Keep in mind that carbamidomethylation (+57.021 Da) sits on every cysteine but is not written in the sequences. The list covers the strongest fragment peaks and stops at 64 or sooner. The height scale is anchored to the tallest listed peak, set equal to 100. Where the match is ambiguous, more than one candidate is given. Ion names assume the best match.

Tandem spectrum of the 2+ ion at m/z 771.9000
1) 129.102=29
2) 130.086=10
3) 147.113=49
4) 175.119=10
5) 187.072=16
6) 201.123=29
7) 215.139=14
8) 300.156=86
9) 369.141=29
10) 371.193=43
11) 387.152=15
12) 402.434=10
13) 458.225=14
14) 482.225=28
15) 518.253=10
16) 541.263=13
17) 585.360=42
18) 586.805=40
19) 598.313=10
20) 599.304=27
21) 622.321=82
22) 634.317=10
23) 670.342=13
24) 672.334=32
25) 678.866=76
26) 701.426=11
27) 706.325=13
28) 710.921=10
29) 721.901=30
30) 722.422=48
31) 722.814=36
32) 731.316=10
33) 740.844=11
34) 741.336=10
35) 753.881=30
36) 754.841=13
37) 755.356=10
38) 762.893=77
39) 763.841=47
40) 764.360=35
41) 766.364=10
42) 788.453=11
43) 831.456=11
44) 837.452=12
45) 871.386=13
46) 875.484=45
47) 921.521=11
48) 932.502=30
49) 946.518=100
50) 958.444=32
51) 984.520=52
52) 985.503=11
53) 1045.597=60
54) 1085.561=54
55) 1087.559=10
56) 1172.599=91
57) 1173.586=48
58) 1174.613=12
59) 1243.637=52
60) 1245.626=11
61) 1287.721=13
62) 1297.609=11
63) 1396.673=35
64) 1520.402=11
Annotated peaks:
m/z 147.113: y1
m/z 585.360: y5
m/z 722.422: y6
m/z 837.452: y7
m/z 984.520: y8
m/z 1085.561: y9
m/z 1172.599: y10
m/z 586.805: y10^2
m/z 1243.637: y11
m/z 622.321: y11^2
m/z 678.866: y12^2
m/z 187.072: b2
m/z 300.156: b3
m/z 371.193: b4
m/z 458.225: b5
m/z 1297.609: b12
m/z 1396.673: b13
m/z 129.102: y1-18
m/z 130.086: y1-17
m/z 670.342: y12-17^2
m/z 541.263: b6-18
m/z 762.893: precursor-18^2
Suggested sequence: GEIASTFDHPELVK 0.99
Modifications: none | Elemental formula: C69H107N17O23 | Calculated mass: 1541.7726 Da | Mass error: +8.3 ppm | Intensity explained: 50% | Protein match: T-complex protein 1 subunit beta (CCT2, P78371) | Residues: 329-342 | Protein's organism: Homo sapiens | Observed mass: 1541.785 Da | Order not fixed by the main ion series: G1-E2, P10-L12

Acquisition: The origin of the sample is Homo sapiens. Fragmentation mode: HCD.